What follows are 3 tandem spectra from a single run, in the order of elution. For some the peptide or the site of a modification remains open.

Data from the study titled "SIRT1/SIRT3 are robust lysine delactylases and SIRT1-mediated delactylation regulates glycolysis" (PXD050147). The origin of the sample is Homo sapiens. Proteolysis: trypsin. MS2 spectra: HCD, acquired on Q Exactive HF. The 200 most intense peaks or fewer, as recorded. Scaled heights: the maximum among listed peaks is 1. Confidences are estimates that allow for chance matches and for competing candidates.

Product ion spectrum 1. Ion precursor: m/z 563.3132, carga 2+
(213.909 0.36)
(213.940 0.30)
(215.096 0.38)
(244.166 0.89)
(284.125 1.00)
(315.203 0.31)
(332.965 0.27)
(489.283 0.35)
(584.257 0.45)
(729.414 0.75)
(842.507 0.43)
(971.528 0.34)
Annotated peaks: y2 = 244.166 | y3 = 315.203 | y6 = 729.414 | y7 = 842.507 | y8 = 971.528 | b3 = 284.125
Best match: GPEIDVK(+72.02)APK
Confidence: 0.70

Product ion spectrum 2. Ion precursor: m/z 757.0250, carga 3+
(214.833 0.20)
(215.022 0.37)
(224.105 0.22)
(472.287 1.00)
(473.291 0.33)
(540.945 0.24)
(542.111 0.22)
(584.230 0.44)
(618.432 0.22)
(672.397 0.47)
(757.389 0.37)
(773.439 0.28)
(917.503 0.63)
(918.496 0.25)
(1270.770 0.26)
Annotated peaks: y3 = 472.287 | y5 = 672.397 | y6 = 773.439 | y8 = 917.503 | y3 M+1 = 473.291
Best match: EELM(+15.99)SSDLEETAGSTSIPK(+72.02)R selected as M+1
Confidence: 0.40

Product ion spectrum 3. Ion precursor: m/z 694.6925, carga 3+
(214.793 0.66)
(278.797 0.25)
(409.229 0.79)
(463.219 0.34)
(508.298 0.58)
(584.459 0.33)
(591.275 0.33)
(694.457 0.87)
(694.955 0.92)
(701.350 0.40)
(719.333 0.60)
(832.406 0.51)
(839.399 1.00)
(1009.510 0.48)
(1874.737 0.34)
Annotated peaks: y3 = 409.229 | y4 = 508.298 | y7 = 839.399 | y9 = 1009.510 | b3 = 463.219 | b4 = 591.275 | b5 = 719.333
Best match: K(+72.02)DFQQLLQGISEDVPHR
Confidence: 0.85
Formula: C91H144N26O30
Precursor mass error: +0.7 ppm
Cleavages seen: 7 of 16
Protein match: Integrator complex subunit 6 (INTS6, Q9UL03)
Residues the ladder does not order: K1-F3, L6-Q8, G9-I10, S11-D13, P15-R17